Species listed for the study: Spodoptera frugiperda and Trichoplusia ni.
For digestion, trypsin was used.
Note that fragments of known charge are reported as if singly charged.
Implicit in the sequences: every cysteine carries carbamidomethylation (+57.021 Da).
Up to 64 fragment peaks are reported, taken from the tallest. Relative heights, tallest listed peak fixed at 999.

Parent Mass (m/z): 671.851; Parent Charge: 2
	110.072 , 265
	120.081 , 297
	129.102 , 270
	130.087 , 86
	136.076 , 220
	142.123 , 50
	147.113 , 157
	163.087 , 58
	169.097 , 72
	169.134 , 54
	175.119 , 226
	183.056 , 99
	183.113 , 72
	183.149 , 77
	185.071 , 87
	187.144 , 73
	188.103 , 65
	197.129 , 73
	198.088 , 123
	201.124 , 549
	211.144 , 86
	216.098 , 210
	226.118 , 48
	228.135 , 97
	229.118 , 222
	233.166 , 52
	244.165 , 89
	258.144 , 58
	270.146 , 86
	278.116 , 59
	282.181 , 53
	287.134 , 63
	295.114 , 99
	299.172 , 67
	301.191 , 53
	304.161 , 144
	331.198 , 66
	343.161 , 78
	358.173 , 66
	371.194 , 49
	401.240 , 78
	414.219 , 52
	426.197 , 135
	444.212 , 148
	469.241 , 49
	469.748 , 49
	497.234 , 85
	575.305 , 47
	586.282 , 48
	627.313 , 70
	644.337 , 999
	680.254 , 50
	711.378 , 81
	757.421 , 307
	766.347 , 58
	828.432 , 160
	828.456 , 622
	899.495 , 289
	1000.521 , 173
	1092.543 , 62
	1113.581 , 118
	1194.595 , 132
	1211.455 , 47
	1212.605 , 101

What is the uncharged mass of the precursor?
The m/z less the proton mass (1.00728), all multiplied by 2, is 1341.687 Da.

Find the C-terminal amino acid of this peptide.
It is arginine (R).

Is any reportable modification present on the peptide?
No modification to report.

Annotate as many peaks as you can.
175.12: y1 +R; 644.34: y6; 757.42: y7 +L; 828.46: y8 +A; 899.50: y9 +A; 229.12: b2 +DI; 343.16: b3 +N; 444.21: b4 +T; 586.28: b6 +AA; 627.31: y6-17; 426.20: b4-18; 497.23: b5-18; 201.12: a2; 183.15: int. LP-28; 188.10: int. NT-28; 198.09: int. NT-18; 211.14: int. LP; 216.10: int. NT; 228.14: int. IN; 282.18: int. ALP; 287.13: int. NTA; 358.17: int. NTAA

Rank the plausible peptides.
DINTAALPSSPTR
Probability: 99%
Next best: n/a

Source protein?
LIM domain-containing protein jub (LOC118273735, A0A9R0DB49, Spodoptera frugiperda), residues 99 to 111 (other genes whose proteins hold it: 2).